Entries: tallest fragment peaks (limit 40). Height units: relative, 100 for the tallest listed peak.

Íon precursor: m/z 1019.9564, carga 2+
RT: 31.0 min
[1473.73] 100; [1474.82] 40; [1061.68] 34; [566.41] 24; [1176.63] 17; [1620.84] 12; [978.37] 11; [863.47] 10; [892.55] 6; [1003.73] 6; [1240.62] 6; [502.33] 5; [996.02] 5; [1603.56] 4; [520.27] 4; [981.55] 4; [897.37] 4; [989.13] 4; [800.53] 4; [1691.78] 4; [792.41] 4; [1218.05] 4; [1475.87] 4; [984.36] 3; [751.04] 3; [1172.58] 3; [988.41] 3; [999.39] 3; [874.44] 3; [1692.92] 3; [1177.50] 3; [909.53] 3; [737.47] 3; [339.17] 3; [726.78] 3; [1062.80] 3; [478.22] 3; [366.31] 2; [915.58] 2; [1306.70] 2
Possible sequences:
1. M(ox)AEAFPAEDPGDAADVFAAK, probability 80%
2. MAESFPAEDPGDAADVFAAK, probability 10%
Measured neutral mass: 2037.898 Da
Annotation (top candidate): 792.41 [y8] | 1061.68 [y11] | 1176.63 [y12] | 1473.73 [y15] | 737.47 [y15²⁺] | 1620.84 [y16] | 1691.78 [y17] | 566.41 [b5] | 863.47 [b8] | 978.37 [b9] | 1603.56 [b16] | 1062.80 [y11 isotope] | 1177.50 [y12 isotope] | 1474.82 [y15 isotope] | 1692.92 [y17 isotope]

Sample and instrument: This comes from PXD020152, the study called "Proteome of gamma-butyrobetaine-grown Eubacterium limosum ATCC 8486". Species sampled: Eubacterium limosum. Recorded for this sample: strain: ATCC 8486; genome: CP019962.1; material: cells; treatment: gamma-butyrobetaine as growth substrate; dose: 50 mM; medium: defined anaerobic low salt medium. For digestion, trypsin was used. The peptides were measured on Orbitrap Fusion. Fragments were measured at unit resolution, so match them within 0.5 m/z.